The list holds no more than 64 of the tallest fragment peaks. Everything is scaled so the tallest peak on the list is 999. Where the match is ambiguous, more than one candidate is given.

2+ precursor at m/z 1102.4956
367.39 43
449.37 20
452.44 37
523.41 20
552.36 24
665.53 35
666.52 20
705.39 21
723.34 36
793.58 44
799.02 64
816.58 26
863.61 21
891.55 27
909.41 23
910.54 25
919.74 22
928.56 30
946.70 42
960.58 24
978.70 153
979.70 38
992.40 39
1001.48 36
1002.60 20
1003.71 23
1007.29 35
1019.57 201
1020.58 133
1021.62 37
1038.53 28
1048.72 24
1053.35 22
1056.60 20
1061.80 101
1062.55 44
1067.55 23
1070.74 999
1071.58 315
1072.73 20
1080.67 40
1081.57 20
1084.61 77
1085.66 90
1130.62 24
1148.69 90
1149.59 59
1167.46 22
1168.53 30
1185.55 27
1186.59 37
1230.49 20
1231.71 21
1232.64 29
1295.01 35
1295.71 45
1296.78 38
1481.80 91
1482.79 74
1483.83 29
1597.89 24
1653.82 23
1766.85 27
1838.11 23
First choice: TFTEEDWM[Oxidation]EPEKLNAYGK
Certainty: very strong, 99%
Modifications: oxidation on M8
Error: -0.6 ppm
Matched intensity: 36%
Bond coverage: 12 of 17
Precursor neutral mass: 2202.977 Da
Order not fixed by the main ion series: T1-F2, T3-E4, P10-E11, Y16-K18
Peak labels: y_3 (367.39); y_5 (552.36); y_6 (665.53); y_6 isotope (666.52); b_6-18 (705.39); b_6 (723.34); y_7 (793.58); y_13^2+ (799.02); y_14^2+ (863.61); b_7-18 (891.55); b_7 (909.41); y_16^2+ (978.70); y_9 (1019.57); y_9 isotope (1020.58); b_8-18 (1038.53); b_8 (1056.60); y_10-18 (1130.62); y_10 (1148.69); y_10 isotope (1149.59); b_9-18 (1167.46); b_9-17 (1168.53); b_9 (1185.55); y_11 (1295.71); y_11 isotope (1296.78); y_12 (1481.80); y_12 isotope (1482.79); b_14 (1766.85)

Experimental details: The origin of the sample is Magallana gigas. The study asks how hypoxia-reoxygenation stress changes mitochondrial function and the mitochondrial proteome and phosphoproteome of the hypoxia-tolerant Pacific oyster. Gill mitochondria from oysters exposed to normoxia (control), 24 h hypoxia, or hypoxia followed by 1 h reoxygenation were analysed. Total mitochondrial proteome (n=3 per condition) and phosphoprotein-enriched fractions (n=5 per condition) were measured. Sample conditions: material: gill mitochondria; extract: phosphoprotein-enriched mitochondrial proteins. The sample was digested using trypsin. Expect fragment mass errors of up to 0.5 m/z.